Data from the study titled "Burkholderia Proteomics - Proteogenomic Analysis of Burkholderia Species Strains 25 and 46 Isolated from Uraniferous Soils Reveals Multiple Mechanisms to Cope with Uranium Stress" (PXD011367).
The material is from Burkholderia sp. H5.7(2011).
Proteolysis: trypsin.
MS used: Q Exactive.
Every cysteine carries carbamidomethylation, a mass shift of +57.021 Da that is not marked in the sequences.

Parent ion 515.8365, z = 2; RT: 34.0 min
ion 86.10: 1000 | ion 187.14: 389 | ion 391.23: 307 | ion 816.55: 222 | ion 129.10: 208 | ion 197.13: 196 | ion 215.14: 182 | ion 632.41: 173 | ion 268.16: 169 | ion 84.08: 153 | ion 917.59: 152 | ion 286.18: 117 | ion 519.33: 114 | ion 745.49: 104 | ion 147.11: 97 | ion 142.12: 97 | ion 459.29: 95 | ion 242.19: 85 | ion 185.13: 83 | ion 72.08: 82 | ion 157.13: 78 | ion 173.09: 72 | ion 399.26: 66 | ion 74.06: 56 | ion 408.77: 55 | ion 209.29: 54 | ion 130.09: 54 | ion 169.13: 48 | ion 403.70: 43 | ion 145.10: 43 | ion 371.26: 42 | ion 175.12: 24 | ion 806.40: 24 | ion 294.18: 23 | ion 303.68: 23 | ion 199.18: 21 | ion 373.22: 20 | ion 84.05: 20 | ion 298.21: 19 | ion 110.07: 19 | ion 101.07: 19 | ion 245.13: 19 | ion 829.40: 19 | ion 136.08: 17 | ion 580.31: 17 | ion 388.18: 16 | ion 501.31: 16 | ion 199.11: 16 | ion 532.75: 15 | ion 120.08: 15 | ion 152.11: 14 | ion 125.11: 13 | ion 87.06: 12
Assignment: ITAIIKPFK [99%]
Mods: none; Formula: C51H87N11O11; Error: -0.2 ppm; Cleavages seen: 8 of 8
Peak annotations:
ion 86.10: 1000 (L/I immonium) | ion 187.14: 389 (a2) | ion 391.23: 307 (y3) | ion 816.55: 222 (y7) | ion 129.10: 208 (y1-H2O) | ion 197.13: 196 (b2-H2O) | ion 215.14: 182 (b2) | ion 632.41: 173 (y5) | ion 268.16: 169 (b3-H2O) | ion 84.08: 153 (K-NH3 immonium) | ion 917.59: 152 (y8) | ion 286.18: 117 (b3) | ion 519.33: 114 (y4) | ion 745.49: 104 (y6) | ion 147.11: 97 (y1) | ion 142.12: 97 (none) | ion 459.29: 95 (y8^2) | ion 242.19: 85 (IK internal) | ion 185.13: 83 (AI internal) | ion 72.08: 82 (none) | ion 157.13: 78 (AI-CO internal) | ion 173.09: 72 (TA internal) | ion 399.26: 66 (b4) | ion 74.06: 56 (T immonium) | ion 408.77: 55 (y7^2) | ion 209.29: 54 (none) | ion 130.09: 54 (y1-NH3) | ion 169.13: 48 (none) | ion 403.70: 43 (none) | ion 145.10: 43 (TA-CO internal) | ion 371.26: 42 (a4) | ion 175.12: 24 (none) | ion 806.40: 24 (none) | ion 294.18: 23 (y2) | ion 303.68: 23 (none) | ion 199.18: 21 (none) | ion 373.22: 20 (none) | ion 84.05: 20 (none) | ion 298.21: 19 (AII internal) | ion 110.07: 19 (none) | ion 101.07: 19 (none) | ion 245.13: 19 (PF internal) | ion 829.40: 19 (none) | ion 136.08: 17 (none) | ion 580.31: 17 (none) | ion 388.18: 16 (none) | ion 501.31: 16 (none) | ion 199.11: 16 (none) | ion 532.75: 15 (none) | ion 120.08: 15 (F immonium) | ion 152.11: 14 (none) | ion 125.11: 13 (none) | ion 87.06: 12 (none)